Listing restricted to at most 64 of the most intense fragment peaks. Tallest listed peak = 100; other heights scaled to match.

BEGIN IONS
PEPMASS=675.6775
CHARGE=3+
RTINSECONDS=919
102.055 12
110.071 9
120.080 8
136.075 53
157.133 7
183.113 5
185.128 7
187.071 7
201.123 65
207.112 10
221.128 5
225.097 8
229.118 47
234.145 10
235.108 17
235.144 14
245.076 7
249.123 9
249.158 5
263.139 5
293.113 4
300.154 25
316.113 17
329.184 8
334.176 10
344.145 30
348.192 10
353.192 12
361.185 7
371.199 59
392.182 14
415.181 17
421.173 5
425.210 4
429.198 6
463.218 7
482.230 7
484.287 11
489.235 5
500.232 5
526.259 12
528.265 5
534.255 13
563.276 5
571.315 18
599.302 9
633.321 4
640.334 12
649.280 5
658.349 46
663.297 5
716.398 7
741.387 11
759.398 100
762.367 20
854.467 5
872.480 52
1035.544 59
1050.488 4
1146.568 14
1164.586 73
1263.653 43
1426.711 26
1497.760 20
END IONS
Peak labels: imm(E) at 102.055, imm(H) at 110.071, imm(Y) at 136.075, internal-AI-28 at 157.133, internal-AI at 185.128, internal-DA at 187.071, a2 at 201.123, internal-AY-28 at 207.112, internal-HS at 225.097, b2 at 229.118, y2 at 234.145, internal-AY at 235.108, internal-YV-28 at 235.144, internal-ED at 245.076, internal-YV at 263.139, internal-EY at 293.113, internal-DAI at 300.154, internal-EDA at 316.113, internal-AYV at 334.176, b3 at 344.145, internal-IAY at 348.192, y3-18 at 353.192, y3 at 371.199, internal-YVE at 392.182, b4 at 415.181, internal-SSIH at 425.210, internal-EDAI at 429.198, internal-AYVE at 463.218, y4 at 484.287, b5 at 528.265, y5 at 571.315, b6 at 599.302, y6-18 at 640.334, y6 at 658.349, y7-18 at 741.387, y7 at 759.398, b7 at 762.367, y8-18 at 854.467, y8 at 872.480, y9 at 1035.544, y10-18 at 1146.568, y10 at 1164.586, y11 at 1263.653, y12 at 1426.711, y13 at 1497.760
Peptide: VEDAIAYVEYITSSIHSK
Confidence: 0.99
Alternatives: n/a
Modifications: none
Chemical formula: C91H141N21O31
Calculated monoisotopic mass: 2024.0102 Da
Bonds covered: 15 of 17
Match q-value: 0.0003
Precursor neutral mass: 2024.011 Da
Stretches of unproven order: V1-E2, S17-K18

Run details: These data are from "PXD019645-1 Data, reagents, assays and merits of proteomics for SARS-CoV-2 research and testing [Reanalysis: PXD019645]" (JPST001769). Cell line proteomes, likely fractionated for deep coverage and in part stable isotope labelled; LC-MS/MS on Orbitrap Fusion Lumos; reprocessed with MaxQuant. enzyme=trypsin. Instrument of acquisition: Orbitrap Fusion Lumos.